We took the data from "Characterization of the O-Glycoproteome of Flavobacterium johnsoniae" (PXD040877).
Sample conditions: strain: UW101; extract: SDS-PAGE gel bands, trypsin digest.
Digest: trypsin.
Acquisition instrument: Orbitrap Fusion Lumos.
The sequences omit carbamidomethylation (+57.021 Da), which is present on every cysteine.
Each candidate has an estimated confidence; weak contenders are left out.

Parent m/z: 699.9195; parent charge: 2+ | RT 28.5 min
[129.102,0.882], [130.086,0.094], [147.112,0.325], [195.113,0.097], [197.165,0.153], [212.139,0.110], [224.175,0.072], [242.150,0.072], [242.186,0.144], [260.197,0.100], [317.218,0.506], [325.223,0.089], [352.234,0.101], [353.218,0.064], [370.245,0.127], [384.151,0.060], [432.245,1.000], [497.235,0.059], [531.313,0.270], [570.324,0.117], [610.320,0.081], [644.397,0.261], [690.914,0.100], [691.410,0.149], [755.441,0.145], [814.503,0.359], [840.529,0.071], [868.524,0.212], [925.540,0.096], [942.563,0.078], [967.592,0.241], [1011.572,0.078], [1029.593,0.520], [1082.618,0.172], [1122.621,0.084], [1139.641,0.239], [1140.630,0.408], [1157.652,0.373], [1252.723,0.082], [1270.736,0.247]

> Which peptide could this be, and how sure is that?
{"KIQSQGLLVN[Deamidated]GLK": "secure"}

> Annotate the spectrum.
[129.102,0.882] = y1-H2O, [130.086,0.094] = y1-NH3, [147.112,0.325] = y1, [195.113,0.097] = none, [197.165,0.153] = none, [212.139,0.110] = none, [224.175,0.072] = b2-H2O, [242.150,0.072] = int. IQ, [242.186,0.144] = b2, [260.197,0.100] = y2, [317.218,0.506] = y3, [325.223,0.089] = none, [352.234,0.101] = b3-H2O, [353.218,0.064] = b3-NH3, [370.245,0.127] = b3, [384.151,0.060] = none, [432.245,1.000] = y4, [497.235,0.059] = none, [531.313,0.270] = y5, [570.324,0.117] = b11^2+, [610.320,0.081] = none, [644.397,0.261] = y6, [690.914,0.100] = parent-H2O^2+, [691.410,0.149] = parent-NH3^2+, [755.441,0.145] = b7, [814.503,0.359] = y8, [840.529,0.071] = a8, [868.524,0.212] = b8, [925.540,0.096] = y9-NH3, [942.563,0.078] = y9, [967.592,0.241] = b9, [1011.572,0.078] = none, [1029.593,0.520] = y10, [1082.618,0.172] = b10, [1122.621,0.084] = b11-NH3, [1139.641,0.239] = b11, [1140.630,0.408] = y11-NH3, [1157.652,0.373] = y11, [1252.723,0.082] = b12, [1270.736,0.247] = y12

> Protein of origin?
YD repeat protein (Fjoh_0606, A5FMC0), residues 1366 to 1378.

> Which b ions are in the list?
b2, b3, b7, b8, b9, b10, b11 and b12.

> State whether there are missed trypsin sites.
Missed sites: 1, after K1.